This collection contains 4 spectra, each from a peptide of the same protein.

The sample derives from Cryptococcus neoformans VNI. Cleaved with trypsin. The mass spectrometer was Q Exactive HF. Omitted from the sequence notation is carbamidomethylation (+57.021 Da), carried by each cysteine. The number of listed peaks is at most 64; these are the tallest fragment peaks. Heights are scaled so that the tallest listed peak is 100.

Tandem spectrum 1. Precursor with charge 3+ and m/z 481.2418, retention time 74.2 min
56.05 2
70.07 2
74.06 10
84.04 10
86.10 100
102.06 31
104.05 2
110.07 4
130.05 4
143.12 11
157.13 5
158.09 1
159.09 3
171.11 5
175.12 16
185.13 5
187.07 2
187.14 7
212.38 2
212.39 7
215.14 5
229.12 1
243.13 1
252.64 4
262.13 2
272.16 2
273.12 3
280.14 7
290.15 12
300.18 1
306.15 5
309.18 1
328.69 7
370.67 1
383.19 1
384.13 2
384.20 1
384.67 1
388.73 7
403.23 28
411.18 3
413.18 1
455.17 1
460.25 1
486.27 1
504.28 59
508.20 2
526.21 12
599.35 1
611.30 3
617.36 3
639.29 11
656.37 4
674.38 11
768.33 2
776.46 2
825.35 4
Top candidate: AAHMDLEGLTLDR (near certain, 99%)
Assigned peaks: 175.12 is y1; 290.15 is y2; 403.23 is y3; 504.28 is y4; 252.64 is y4²⁺; 617.36 is y5; 309.18 is y5²⁺; 674.38 is y6; 280.14 is b3; 411.18 is b4; 526.21 is b5; 639.29 is b6; 768.33 is b7; 384.67 is b7²⁺; 825.35 is b8; 413.18 is b8²⁺; 158.09 is y1-NH3; 273.12 is y2-NH3; 486.27 is y4-H2O; 599.35 is y5-H2O; 300.18 is y5-H2O²⁺; 656.37 is y6-H2O; 328.69 is y6-H2O²⁺; 262.13 is b3-H2O; 508.20 is b5-H2O; 383.19 is a4; 611.30 is a6; 143.12 is int GL-CO; 171.11 is int GL; 187.07 is int EG; 187.14 is int LT-CO; 215.14 is int LT; 229.12 is int DL; 243.13 is int LE; 272.16 is int GLT; 384.13 is int HMD; 455.17 is int AHMD; 74.06 is Imm-T; 84.04 is Imm-E-H2O; 86.10 is Imm-L/I; 102.06 is Imm-E; 104.05 is Imm-M; 110.07 is Imm-H

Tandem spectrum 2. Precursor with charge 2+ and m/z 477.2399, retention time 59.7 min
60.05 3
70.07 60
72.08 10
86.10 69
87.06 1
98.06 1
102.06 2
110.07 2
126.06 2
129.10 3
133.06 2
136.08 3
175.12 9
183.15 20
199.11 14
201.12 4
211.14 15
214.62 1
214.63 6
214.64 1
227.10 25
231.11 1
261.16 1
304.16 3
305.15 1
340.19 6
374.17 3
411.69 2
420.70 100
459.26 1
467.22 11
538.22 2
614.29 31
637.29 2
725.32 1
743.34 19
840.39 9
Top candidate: LPEFYER (near certain, 99%)
Assigned peaks: 175.12 is y1; 304.16 is y2; 467.22 is y3; 614.29 is y4; 743.34 is y5; 840.39 is y6; 420.70 is y6²⁺; 211.14 is b2; 340.19 is b3; 725.32 is y5-H2O; 411.69 is y6-H2O²⁺; 183.15 is a2; 199.11 is int PE-CO; 227.10 is int PE; 374.17 is int PEF; 70.07 is Imm-P; 86.10 is Imm-L/I; 102.06 is Imm-E; 136.08 is Imm-Y

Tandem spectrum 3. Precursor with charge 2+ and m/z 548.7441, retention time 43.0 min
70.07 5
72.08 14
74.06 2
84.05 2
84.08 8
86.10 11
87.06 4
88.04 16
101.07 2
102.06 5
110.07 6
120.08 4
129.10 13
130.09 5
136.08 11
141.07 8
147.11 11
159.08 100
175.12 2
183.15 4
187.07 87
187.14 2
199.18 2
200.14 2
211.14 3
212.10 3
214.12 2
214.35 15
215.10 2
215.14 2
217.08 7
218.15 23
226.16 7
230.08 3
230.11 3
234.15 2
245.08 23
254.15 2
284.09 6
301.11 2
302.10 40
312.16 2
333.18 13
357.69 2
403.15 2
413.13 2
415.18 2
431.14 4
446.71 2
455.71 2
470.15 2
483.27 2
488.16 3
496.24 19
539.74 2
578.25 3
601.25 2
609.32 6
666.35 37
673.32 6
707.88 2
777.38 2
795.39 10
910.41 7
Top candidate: DADEGLYDAK (near certain, 99%)
Assigned peaks: 147.11 is y1; 218.15 is y2; 333.18 is y3; 496.24 is y4; 609.32 is y5; 666.35 is y6; 795.39 is y7; 910.41 is y8; 455.71 is y8²⁺; 187.07 is b2; 302.10 is b3; 431.14 is b4; 488.16 is b5; 601.25 is b6; 129.10 is y1-H2O; 130.09 is y1-NH3; 200.14 is y2-H2O; 777.38 is y7-H2O; 446.71 is y8-H2O²⁺; 284.09 is b3-H2O; 413.13 is b4-H2O; 470.15 is b5-H2O; 88.04 is a1; 159.08 is a2; 403.15 is a4; 539.74 is prec-H2O²⁺; 217.08 is int DE-CO; 245.08 is int DE; 415.18 is int DEGL; 84.05 is Imm-E-H2O; 84.08 is Imm-K-NH3; 86.10 is Imm-L/I; 102.06 is Imm-E; 136.08 is Imm-Y

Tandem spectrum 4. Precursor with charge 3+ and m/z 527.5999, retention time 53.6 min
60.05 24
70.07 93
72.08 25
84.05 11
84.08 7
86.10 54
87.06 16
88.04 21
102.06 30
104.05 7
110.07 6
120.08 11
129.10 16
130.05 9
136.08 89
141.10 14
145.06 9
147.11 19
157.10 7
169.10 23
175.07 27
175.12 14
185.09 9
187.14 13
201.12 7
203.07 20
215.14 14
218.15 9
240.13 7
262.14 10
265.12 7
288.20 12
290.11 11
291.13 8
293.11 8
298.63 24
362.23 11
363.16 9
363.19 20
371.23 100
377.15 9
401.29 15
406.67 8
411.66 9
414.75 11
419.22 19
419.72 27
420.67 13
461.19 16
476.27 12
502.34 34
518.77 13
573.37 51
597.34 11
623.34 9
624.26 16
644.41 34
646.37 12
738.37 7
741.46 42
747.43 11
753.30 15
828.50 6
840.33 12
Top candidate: SRGCYESPAATILR (near certain, 99%)
Assigned peaks: 175.12 is y1; 288.20 is y2; 401.29 is y3; 502.34 is y4; 573.37 is y5; 644.41 is y6; 741.46 is y7; 371.23 is y7²⁺; 828.50 is y8; 414.75 is y8²⁺; 461.19 is b4; 624.26 is b5; 753.30 is b6; 377.15 is b6²⁺; 840.33 is b7; 420.67 is b7²⁺; 362.23 is y7-H2O²⁺; 738.37 is y13-H2O²⁺; 411.66 is b7-H2O²⁺; 60.05 is a1; 141.10 is int PA-CO; 157.10 is int SP-CO; 169.10 is int PA; 185.09 is int SP; 187.14 is int TI-CO; 215.14 is int TI; 240.13 is int PAA; 265.12 is int YE-CO; 293.11 is int YE; 70.07 is Imm-P; 84.05 is Imm-E-H2O; 86.10 is Imm-L/I; 102.06 is Imm-E; 136.08 is Imm-Y

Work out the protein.
Argininosuccinate synthase (CNAG_00930, J9VRF4).

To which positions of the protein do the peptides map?
LPEFYER (151-157), SRGCYESPAATILR (282-295), AAHMDLEGLTLDR (296-308), DADEGLYDAK (369-378).

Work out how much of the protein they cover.
44 out of 429 residues (10%).